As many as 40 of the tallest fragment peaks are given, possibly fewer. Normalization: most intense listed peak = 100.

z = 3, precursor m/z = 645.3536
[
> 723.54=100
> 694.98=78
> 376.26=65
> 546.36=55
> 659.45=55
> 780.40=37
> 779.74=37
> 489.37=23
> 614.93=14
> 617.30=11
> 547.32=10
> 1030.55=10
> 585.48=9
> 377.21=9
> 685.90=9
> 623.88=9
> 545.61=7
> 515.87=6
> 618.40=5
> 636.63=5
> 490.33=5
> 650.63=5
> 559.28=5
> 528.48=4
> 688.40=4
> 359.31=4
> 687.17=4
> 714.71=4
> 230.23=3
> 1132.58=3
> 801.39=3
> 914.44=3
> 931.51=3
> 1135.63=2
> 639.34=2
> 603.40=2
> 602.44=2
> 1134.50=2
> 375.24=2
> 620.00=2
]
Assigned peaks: y(1) (376.26); y(1) M+1 (377.21); y(2) (489.37); y(2) M+1 (490.33); b(7) 2+ (515.87); y(3) (546.36); y(3) M+1 (547.32); b(8) 2+ (559.28); b(3) (585.48); b(9)-H2O 2+ (614.93); y(4) (617.30); y(4) M+1 (618.40); b(9) 2+ (623.88); parent-H2O 3+ (639.34); b(10) 2+ (659.45); b(11)-H2O 2+ (685.90); y(5) (688.40); b(11) 2+ (694.98); b(12) 2+ (723.54); b(13) 2+ (779.74); b(7) (1030.55)
Likeliest peptide: (tmt)-ELLSNDESEAAGLK(tmt) (99%)
Formula: C77[13C]8H142N18[15N]2O30; Calculated mass: 1933.0410 Da; Precursor error: -1.0 ppm; Intensity explained: 84%; Cleavages seen: 8 of 13; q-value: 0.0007; Protein: PH and SEC7 domain-containing protein 3 (PSD3, Q9NYI0); Protein's organism: Homo sapiens; Stretches of unproven order: E1-L3, S4-E7

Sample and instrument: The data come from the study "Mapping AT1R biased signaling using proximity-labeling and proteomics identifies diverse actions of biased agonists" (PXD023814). The sample was obtained from Homo sapiens. Recorded for this sample: material: cells (streptavidin-enriched proximity-labeled proteins); genotype: doxycycline-inducible AT1R-APEX overexpression; extract: biotin-streptavidin enrichment; method: TMT multiplexed labeling, Orbitrap. Protease: trypsin. Method used for fragmentation: CID. Low-resolution MS/MS; allow 0.5 m/z on fragment masses.